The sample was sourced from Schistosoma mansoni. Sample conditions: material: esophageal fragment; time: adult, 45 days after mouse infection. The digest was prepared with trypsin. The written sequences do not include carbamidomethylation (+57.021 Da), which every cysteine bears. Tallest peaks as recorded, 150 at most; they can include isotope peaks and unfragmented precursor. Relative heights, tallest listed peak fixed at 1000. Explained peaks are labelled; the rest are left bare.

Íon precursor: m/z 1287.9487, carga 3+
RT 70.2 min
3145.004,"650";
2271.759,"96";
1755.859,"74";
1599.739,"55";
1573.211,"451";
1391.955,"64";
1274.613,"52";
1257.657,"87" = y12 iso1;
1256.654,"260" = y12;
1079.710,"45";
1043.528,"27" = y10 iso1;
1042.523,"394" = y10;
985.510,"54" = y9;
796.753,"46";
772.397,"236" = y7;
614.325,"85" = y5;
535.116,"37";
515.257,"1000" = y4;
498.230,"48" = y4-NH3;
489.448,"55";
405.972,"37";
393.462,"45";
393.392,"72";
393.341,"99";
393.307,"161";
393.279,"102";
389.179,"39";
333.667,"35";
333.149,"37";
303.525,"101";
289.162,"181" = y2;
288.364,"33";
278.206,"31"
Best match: NISSDQSPIELNDETSTIGDFNEVTIGNVSAVPENR
Probability: 0.60
Measured neutral mass: 3860.824 Da